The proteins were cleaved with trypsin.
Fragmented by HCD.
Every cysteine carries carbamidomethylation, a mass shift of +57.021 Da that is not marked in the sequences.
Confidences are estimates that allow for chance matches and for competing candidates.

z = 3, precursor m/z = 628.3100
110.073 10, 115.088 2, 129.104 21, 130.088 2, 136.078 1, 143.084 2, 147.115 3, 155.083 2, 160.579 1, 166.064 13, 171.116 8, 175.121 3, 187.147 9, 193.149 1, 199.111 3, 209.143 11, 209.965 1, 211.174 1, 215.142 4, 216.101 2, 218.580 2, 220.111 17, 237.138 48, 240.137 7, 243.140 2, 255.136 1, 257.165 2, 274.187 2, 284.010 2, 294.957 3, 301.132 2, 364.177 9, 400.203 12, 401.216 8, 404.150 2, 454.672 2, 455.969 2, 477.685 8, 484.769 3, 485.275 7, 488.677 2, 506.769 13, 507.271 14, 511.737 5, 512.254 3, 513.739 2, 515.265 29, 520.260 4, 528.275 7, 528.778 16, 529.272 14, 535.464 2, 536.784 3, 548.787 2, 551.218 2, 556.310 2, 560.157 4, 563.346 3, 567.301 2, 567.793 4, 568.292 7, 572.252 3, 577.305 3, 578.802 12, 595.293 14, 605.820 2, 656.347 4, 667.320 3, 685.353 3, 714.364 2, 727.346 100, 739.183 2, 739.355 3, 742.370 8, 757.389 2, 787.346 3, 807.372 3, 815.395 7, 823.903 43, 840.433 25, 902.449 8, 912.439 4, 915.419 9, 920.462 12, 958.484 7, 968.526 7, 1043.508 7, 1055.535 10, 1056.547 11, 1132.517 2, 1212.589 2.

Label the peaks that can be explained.
110.073 -> H immonium | 136.078 -> Y immonium | 175.121 -> y1 | 209.143 -> a2 | 216.101 -> internal TN | 220.111 -> b4-H2O^2 | 237.138 -> b2 | 257.165 -> internal QK | 301.132 -> internal HY | 364.177 -> y6^2 | 400.203 -> b3 | 401.216 -> y3 | 484.769 -> y8^2 | 513.739 -> b9-NH3^2 | 515.265 -> y4 | 572.252 -> b5 | 578.802 -> b10^2 | 595.293 -> y15^3 | 605.820 -> y10^2 | 656.347 -> y11^2 | 727.346 -> y6 | 742.370 -> y13^2 | 787.346 -> b7 | 815.395 -> y14-NH3^2 | 823.903 -> y14^2 | 840.433 -> y7 | 968.526 -> y8 | 1043.508 -> b9

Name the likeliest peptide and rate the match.
VHYGDTNQKLPDNPER
How sure: 0.99